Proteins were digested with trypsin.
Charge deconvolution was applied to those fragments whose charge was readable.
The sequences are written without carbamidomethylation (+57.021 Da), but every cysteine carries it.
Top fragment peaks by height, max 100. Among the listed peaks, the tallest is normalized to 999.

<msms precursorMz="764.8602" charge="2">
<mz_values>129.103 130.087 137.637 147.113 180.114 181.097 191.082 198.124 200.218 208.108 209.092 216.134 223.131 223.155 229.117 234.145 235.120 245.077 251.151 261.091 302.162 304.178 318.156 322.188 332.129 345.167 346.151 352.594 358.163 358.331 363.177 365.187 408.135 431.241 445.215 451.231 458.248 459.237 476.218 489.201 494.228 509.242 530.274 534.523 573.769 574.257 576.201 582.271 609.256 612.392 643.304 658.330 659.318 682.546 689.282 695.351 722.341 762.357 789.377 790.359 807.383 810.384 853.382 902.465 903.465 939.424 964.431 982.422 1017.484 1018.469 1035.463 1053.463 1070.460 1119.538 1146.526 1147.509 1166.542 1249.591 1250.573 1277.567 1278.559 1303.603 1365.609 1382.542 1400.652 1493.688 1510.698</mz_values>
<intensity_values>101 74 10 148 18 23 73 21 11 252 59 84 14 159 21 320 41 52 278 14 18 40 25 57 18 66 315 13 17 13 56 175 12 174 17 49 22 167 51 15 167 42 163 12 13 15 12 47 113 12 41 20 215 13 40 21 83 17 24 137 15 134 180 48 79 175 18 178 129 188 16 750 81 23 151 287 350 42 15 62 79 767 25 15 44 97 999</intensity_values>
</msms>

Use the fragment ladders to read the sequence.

A precursor at m/z 764.8602 with charge 2+ means a neutral mass of 1527.706 Da.

Reading from the C-terminal end, the y series starts at water plus a proton (19.018):
y1 147.113: +128.095 = K
y2 234.145: +87.032 = S
y3 365.187: +131.042 = M
y4 494.228: +129.041 = E
y5 609.256: +115.028 = D
y6 722.341: +113.085 = L/I
y7 853.382: +131.041 = M
y8 982.422: +129.040 = E
y9 1053.463: +71.041 = A
y10 1166.542: +113.079 = L/I
y11 1303.603: +137.061 = H
y12 1400.652: +97.049 = P
Remainder from the last y ion to MH+: 128.06 = Q

b ions, from the N-terminus, starting at a proton (1.007):
b? 363.177: +362.170 = an unresolved gap
b? 807.383: +444.206 = an unresolved gap

Peptide matched to the spectrum: QPHLAEMLDEMSK, computed mass 1527.706 Da. The steps do not tell L from I, so the letters chosen there are not shown by the ladders.

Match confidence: almost certain, 99%
Fragment assignments: 147.113 [y1], 234.145 [y2], 365.187 [y3], 494.228 [y4], 609.256 [y5], 722.341 [y6], 853.382 [y7], 982.422 [y8], 1053.463 [y9], 1166.542 [y10], 1303.603 [y11], 1400.652 [y12], 363.177 [b3], 807.383 [b7], 129.103 [y1-H2O], 130.087 [y1-NH3], 216.134 [y2-H2O], 476.218 [y4-H2O], 643.304 [y11-H2O++], 208.108 [b2-H2O], 209.092 [b2-NH3], 345.167 [b3-H2O], 346.151 [b3-NH3], 458.248 [b4-H2O], 459.237 [b4-NH3], 530.274 [b5-NH3], 658.330 [b6-H2O], 659.318 [b6-NH3], 789.377 [b7-H2O], 790.359 [b7-NH3], 1017.484 [b9-H2O], 1018.469 [b9-NH3], 509.242 [b9-H2O++], 1146.526 [b10-H2O], 1147.509 [b10-NH3], 573.769 [b10-H2O++], 574.257 [b10-NH3++], 1277.567 [b11-H2O], 1278.559 [b11-NH3], 198.124 [a2], 223.155 [internal HL-CO], 229.117 [internal LD], 235.120 [internal PH], 245.077 [internal DE], 251.151 [internal HL], 261.091 [internal EM], 322.188 [internal HLA], 332.129 [internal AEM], 358.163 [internal LDE], 445.215 [internal LAEM], 451.231 [internal HLAE], 489.201 [internal EMLD]